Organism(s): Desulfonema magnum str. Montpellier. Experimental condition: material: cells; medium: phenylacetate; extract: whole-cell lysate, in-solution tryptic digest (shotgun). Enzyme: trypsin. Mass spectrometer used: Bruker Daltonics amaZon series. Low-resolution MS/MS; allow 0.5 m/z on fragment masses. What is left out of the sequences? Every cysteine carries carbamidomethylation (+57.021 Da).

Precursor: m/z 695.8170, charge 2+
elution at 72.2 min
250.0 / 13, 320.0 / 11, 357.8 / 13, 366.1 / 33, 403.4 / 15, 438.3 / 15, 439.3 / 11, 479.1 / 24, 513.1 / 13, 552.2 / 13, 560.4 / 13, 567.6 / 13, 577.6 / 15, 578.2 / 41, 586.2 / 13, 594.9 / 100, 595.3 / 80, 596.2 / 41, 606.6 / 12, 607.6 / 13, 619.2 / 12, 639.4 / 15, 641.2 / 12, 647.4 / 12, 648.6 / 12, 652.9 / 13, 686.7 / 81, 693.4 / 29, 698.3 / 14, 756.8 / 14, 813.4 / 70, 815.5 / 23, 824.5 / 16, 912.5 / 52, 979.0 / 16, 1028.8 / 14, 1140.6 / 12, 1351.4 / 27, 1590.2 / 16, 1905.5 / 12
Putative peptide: SDYLVDMEYKK
Conf.: confident, 99%
Modified residues: none | Calculated mass: 1389.6486 Da | Error: -21.0 ppm | Explained intensity: 50% | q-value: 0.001 | From protein: Rubrerythrin domain-containing protein (dnm_056420, A0A975BQ45) | Protein's organism: Desulfonema magnum | Observed mass: 1389.619 Da | Residues whose order the peaks leave open: S1-D2, Y9-K11
Assigned peaks:
250.0 / 13 unassigned, 320.0 / 11 unassigned, 357.8 / 13 unassigned, 366.1 / 33 b3+, 403.4 / 15 unassigned, 438.3 / 15 y3+, 439.3 / 11 unassigned, 479.1 / 24 b4+, 513.1 / 13 unassigned, 552.2 / 13 unassigned, 560.4 / 13 b5-H2O+, 567.6 / 13 unassigned, 577.6 / 15 unassigned, 578.2 / 41 b5+, 586.2 / 13 unassigned, 594.9 / 100 y9++, 595.3 / 80 unassigned, 596.2 / 41 unassigned, 606.6 / 12 unassigned, 607.6 / 13 unassigned, 619.2 / 12 unassigned, 639.4 / 15 unassigned, 641.2 / 12 unassigned, 647.4 / 12 unassigned, 648.6 / 12 unassigned, 652.9 / 13 unassigned, 686.7 / 81 precursor-H2O++, 693.4 / 29 b6+, 698.3 / 14 y5+, 756.8 / 14 unassigned, 813.4 / 70 y6+, 815.5 / 23 unassigned, 824.5 / 16 b7+, 912.5 / 52 y7+, 979.0 / 16 unassigned, 1028.8 / 14 unassigned, 1140.6 / 12 unassigned, 1351.4 / 27 unassigned, 1590.2 / 16 unassigned, 1905.5 / 12 unassigned